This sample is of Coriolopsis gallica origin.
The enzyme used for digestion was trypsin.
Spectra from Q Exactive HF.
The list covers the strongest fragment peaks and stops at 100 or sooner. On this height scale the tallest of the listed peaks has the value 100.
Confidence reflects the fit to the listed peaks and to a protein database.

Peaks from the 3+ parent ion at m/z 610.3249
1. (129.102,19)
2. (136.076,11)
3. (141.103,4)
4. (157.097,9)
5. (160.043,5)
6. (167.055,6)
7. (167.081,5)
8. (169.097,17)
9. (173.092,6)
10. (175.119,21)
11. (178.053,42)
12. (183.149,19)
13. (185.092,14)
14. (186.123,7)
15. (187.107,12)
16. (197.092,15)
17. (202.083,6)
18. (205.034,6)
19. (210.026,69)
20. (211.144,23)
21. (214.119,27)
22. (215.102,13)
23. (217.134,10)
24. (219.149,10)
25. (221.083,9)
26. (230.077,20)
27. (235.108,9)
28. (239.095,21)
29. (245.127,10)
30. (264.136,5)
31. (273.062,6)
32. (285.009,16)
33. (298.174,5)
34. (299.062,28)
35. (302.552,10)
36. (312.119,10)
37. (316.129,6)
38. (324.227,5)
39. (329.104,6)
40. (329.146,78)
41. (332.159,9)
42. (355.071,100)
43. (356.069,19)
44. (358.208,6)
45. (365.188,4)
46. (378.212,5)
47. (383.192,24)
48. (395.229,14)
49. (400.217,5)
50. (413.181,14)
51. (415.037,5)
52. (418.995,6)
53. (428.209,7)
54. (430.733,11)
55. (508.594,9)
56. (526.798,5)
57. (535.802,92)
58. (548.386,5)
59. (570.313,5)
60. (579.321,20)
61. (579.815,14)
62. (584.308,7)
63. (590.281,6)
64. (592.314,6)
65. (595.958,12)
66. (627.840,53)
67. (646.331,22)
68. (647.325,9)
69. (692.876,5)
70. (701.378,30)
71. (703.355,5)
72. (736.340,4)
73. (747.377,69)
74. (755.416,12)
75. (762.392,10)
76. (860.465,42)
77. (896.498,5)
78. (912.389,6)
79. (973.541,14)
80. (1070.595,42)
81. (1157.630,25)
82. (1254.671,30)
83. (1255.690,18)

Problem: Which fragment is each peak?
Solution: y1+ at 175.119, y6+ at 646.331, y7+ at 747.377, y8+ at 860.465, y8++ at 430.733, y9+ at 973.541, y10+ at 1070.595, y10++ at 535.802, y11+ at 1157.630, y11++ at 579.321, y12+ at 1254.671, y12++ at 627.840, y13++ at 701.378, b2+ at 214.119, b3+ at 329.146, b4+ at 428.209, y7-H2O++ at 365.188, y10-H2O++ at 526.798, y11-H2O++ at 570.313, b2-NH3+ at 197.092, b3-NH3+ at 312.119, a2+ at 186.123, a4+ at 400.217, int. PS-CO at 157.097, int. PS-H2O at 167.081, int. PL-CO at 183.149, int. PS at 185.092, int. DV-CO at 187.107, int. ND-CO at 202.083, int. PL at 211.144, int. DV at 215.102, int. FP-CO at 217.134, int. ND at 230.077, int. FP at 245.127, int. SPL at 298.174, int. PLI at 324.227, int. FPS at 332.159, int. PSPL at 395.229, y11++ 13C at 579.815, y6+ 13C at 647.325, y12+ 13C at 1255.690

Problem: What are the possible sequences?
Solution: VNDVFPSPLITGNKGDR
Chance of being right: 0.99
Lower-ranked matches: -

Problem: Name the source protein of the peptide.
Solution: laccase (lac1, Q1W6B1), residues 48 to 64; number of other genes with the same peptide: 3.

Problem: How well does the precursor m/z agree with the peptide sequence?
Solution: The calculated m/z comes out at 610.3232, for an error of +2.7 ppm.

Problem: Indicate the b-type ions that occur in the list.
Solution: b2, b3 and b4.